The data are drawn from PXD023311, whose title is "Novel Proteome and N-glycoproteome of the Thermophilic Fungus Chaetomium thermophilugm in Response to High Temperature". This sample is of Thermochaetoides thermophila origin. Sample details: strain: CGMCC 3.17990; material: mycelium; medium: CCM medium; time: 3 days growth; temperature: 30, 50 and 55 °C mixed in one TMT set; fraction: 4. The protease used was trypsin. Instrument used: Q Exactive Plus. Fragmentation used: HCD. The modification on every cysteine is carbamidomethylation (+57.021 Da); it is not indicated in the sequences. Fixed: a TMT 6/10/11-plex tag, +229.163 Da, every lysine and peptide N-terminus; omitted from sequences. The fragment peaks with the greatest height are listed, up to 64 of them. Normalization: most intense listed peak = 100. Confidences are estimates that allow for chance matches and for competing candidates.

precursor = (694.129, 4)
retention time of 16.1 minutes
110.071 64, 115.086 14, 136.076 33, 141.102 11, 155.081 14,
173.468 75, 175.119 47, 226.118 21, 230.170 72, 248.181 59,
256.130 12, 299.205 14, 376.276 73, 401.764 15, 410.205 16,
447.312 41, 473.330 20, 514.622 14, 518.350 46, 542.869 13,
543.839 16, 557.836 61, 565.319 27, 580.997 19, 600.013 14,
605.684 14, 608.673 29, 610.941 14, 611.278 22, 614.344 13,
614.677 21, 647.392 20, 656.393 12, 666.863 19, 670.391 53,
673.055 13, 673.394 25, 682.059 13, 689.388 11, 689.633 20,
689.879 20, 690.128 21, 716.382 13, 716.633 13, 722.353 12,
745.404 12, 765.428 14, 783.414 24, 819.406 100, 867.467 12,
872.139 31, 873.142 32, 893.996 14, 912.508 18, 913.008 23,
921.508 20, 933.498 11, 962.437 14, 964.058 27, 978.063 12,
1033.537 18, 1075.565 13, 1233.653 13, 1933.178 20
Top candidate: RAPAPGEAPRPPNTVTIPCHHIR (prob. 0.90)
Modifications: only the fixed ones | Chemical formula: C118[13C]4H198N39[15N]O32S | Calculated monoisotopic mass: 2772.4921 Da | Explained intensity: 34% | Organism: Chaetomium thermophilum | Stretches of unproven order: R1-E7, A8-N13, T14-V15, C19-I22
Annotated peaks:
  110.071 immonium H
  175.119 y1
  226.118 int APG
  230.170 cleaved tag
  410.205 y6^2+
  580.997 b15^3+
  614.677 b16^3+
  689.633 prec-18^4+
  689.879 prec-17^4+
  690.128 prec-17^4+ isotope
  722.353 y5
  819.406 y6
  912.508 b16-18^2+
  913.008 b16-17^2+
  921.508 b16^2+
  933.498 y16^2+
  978.063 b17^2+
  1033.537 y8
  1233.653 y10